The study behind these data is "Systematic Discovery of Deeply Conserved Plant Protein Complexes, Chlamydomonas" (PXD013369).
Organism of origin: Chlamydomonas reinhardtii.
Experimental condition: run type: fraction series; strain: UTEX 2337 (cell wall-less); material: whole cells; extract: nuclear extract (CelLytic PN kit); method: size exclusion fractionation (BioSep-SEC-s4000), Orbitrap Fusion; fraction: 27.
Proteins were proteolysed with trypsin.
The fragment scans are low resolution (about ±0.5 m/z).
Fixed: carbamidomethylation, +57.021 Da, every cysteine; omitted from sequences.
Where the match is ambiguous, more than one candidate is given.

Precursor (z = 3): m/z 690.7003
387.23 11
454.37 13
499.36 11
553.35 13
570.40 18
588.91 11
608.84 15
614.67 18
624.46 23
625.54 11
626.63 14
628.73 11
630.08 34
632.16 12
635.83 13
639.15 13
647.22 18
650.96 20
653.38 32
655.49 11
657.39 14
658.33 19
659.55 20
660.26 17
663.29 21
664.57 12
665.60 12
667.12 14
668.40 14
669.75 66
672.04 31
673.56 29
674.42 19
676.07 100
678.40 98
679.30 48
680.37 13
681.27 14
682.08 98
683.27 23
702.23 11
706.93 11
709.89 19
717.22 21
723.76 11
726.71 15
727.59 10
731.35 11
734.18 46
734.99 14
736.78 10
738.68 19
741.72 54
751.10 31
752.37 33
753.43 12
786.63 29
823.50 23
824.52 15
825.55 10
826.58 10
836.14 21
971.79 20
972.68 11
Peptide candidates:
#1 KTAVVAGAGAGGSGYAGAAVAAHR (90%)
Calculated mass: 2069.0766 Da; Matched intensity: 18%; Bond coverage: 8 of 23; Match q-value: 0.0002; Source protein: SAP domain-containing protein (CHLRE_09g394700v5, A0A2K3DD86); Taxon: Chlamydomonas reinhardtii; Observed mass: 2069.079 Da; Residues the ladder does not order: T2-V5, G7-G9, A10-Y15, G17-A19, A21-R24
Matched peaks:
387.23 11 none
454.37 13 y4+
499.36 11 b5+
553.35 13 y5+
570.40 18 b6+
588.91 11 none
608.84 15 none
614.67 18 none
624.46 23 y6+ or b15++
625.54 11 none
626.63 14 none
628.73 11 none
630.08 34 none
632.16 12 none
635.83 13 none
639.15 13 none
647.22 18 none
650.96 20 none
653.38 32 none
655.49 11 none
657.39 14 none
658.33 19 y15++
659.55 20 none
660.26 17 none
663.29 21 none
664.57 12 none
665.60 12 none
667.12 14 none
668.40 14 none
669.75 66 none
672.04 31 none
673.56 29 none
674.42 19 none
676.07 100 none
678.40 98 none
679.30 48 none
680.37 13 none
681.27 14 none
682.08 98 none
683.27 23 none
702.23 11 none
706.93 11 none
709.89 19 none
717.22 21 none
723.76 11 none
726.71 15 none
727.59 10 none
731.35 11 none
734.18 46 none
734.99 14 none
736.78 10 none
738.68 19 none
741.72 54 none
751.10 31 y18++
752.37 33 y8+
753.43 12 y8+ 13C
786.63 29 y19++
823.50 23 y9+
824.52 15 y9+ 13C
825.55 10 none
826.58 10 none
836.14 21 none
971.79 20 y23++
972.68 11 none